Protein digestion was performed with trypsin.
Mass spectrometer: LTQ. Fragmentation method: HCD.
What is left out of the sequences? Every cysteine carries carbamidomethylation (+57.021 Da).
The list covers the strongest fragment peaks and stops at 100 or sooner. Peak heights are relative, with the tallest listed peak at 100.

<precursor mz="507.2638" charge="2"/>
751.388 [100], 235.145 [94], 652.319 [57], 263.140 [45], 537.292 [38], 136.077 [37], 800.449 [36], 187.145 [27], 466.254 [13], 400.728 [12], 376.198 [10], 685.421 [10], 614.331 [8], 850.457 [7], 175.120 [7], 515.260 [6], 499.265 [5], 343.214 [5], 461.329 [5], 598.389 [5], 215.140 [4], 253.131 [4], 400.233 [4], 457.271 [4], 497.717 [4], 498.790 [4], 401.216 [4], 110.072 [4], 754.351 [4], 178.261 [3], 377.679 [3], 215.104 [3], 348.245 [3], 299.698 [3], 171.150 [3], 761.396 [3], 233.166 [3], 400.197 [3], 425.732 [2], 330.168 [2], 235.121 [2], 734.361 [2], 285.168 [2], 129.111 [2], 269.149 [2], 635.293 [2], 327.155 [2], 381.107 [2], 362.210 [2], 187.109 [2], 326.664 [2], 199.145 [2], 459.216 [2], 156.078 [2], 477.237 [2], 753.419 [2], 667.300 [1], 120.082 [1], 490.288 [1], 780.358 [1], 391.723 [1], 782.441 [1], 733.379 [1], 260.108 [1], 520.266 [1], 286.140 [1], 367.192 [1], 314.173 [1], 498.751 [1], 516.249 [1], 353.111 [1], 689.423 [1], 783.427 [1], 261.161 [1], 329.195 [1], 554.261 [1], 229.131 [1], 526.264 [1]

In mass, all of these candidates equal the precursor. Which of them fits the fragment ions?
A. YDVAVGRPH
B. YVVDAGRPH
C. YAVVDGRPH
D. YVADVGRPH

Candidate B.

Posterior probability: 99%
Interpreted peaks: 156.078 -> y1 | 253.131 -> y2 | 466.254 -> y4 | 537.292 -> y5 | 269.149 -> y5++ | 652.319 -> y6 | 326.664 -> y6++ | 751.388 -> y7 | 376.198 -> y7++ | 850.457 -> y8 | 425.732 -> y8++ | 263.140 -> b2 | 362.210 -> b3 | 477.237 -> b4 | 761.396 -> b7 | 235.121 -> y2-H2O | 520.266 -> y5-NH3 | 635.293 -> y6-NH3 | 733.379 -> y7-H2O | 734.361 -> y7-NH3 | 367.192 -> y7-H2O++ | 235.145 -> a2 | 498.751 -> prec-NH3++ | 171.150 -> internal VV-CO | 187.109 -> internal VD-CO | 199.145 -> internal VV | 215.104 -> internal VD | 285.168 -> internal AGR | 286.140 -> internal VDA | 314.173 -> internal VVD | 400.197 -> internal DAGR | 110.072 -> immonium H | 136.077 -> immonium Y